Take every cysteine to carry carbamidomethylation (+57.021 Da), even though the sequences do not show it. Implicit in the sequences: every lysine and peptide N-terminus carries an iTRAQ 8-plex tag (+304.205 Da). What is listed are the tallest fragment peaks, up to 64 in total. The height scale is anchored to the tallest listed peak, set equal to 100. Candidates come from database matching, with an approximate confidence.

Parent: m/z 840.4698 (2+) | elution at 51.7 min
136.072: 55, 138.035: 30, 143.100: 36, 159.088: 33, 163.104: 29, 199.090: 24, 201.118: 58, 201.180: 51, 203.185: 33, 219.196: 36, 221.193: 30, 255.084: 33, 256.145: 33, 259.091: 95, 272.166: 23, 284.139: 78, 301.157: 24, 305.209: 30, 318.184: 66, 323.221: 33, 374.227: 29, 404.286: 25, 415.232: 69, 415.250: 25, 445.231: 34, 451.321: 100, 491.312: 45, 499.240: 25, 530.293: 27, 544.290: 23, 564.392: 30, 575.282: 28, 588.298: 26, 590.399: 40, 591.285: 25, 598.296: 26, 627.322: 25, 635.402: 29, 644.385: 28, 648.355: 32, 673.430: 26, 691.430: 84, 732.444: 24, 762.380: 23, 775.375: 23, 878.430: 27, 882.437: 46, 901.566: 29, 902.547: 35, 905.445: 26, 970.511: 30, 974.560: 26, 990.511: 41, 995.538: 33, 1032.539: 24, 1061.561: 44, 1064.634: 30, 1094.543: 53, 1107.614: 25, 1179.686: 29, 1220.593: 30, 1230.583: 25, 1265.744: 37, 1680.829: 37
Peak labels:
y(2) +WL	318.184
y(3) +P	415.232
b(2) +SV	491.312
b(4) +VT	691.430
b(6) +PI	901.566
b(7) +Y	1064.634
y(5)-H2O	598.296
b(4)-H2O	673.430
Putative IDs: {"SVVTPIYNSPWL": "99%"}
PTMs: only the fixed ones | Formula: C73[13C]7H122N17[15N]O21 | Calculated mass: 1678.9237 Da | Precursor error: +0.8 ppm | Intensity explained: 16% | Backbone bonds with an ion: 6 of 11 | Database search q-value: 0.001 | Order not shown by the fragments: S1-V2, V3-T4, P5-I6, N8-S9, W11-L12

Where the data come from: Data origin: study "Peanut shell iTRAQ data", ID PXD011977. The material is from Arachis hypogaea. The sample: run type: fraction series; material: shell; extract: high-pH reversed-phase peptide fraction; itraq channels: mixed treatment conditions. Protease: trypsin. The mass spectrometer used for acquisition was TripleTOF 5600.